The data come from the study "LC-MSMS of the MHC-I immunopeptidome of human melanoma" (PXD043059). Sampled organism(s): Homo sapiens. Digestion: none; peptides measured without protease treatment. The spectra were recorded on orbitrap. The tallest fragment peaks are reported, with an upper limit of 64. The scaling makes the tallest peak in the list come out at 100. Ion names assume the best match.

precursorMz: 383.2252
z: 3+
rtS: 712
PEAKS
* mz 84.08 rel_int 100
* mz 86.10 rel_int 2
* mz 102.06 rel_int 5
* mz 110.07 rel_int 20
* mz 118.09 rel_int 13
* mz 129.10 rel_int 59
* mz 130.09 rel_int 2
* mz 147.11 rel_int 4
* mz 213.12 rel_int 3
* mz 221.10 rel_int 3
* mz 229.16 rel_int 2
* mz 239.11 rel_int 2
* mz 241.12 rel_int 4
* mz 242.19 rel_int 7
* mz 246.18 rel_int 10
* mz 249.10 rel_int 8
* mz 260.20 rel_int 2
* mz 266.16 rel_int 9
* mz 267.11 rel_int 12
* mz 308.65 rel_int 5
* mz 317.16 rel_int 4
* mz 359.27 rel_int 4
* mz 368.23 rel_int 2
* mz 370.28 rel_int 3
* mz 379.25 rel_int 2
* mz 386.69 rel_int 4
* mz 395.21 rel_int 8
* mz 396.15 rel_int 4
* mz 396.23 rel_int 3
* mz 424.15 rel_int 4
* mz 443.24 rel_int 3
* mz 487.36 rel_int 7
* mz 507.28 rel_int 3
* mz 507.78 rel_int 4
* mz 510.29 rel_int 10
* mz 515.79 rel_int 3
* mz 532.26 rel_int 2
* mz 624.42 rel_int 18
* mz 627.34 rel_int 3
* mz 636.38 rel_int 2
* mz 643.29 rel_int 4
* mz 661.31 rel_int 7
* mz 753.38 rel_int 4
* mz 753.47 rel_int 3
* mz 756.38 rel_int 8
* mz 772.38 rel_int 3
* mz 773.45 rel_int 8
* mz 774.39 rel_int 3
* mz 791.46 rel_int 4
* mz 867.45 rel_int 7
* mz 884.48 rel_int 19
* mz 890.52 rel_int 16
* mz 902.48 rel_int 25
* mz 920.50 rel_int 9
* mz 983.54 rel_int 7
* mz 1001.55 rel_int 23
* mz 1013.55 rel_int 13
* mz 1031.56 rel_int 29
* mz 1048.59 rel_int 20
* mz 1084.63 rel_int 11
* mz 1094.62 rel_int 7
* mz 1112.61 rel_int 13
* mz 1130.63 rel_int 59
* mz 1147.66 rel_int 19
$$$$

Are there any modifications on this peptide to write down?
No reportable modification.

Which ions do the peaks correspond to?
- y1 +V, 118.09
- y2 +K, 246.18
- y3 +L, 359.27
- y4 +K, 487.36
- y5 +H, 624.42
- y6 +E, 753.47
- y7 +H, 890.52
- y8^2 +E, 510.29
- b3 +KEH, 395.21
- b5 +EH, 661.31
- b7 +KL, 902.48
- b8^2 +K, 515.79
- y2-NH3, 229.16
- y6-H2O^2, 368.23
- y8-H2O, 1001.55
- b2-NH3, 241.12
- b5-H2O, 643.29
- b6-NH3, 772.38
- b6-NH3^2, 386.69
- b7-H2O, 884.48
- b7-NH3^2, 443.24
- b8-NH3, 1013.55
- b8-NH3^2, 507.28
- prec, 1147.66
- internal-KLK, 370.28
- internal-HKL, 379.25
- internal-EHE, 396.15
- internal-HEHK, 532.26
- immonium K-NH3, 84.08
- immonium L/I, 86.10
- immonium E, 102.06
- immonium H, 110.07

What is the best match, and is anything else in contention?
  KEHEHKLKV (99%)

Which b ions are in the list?
b3, b5, b7 and b8.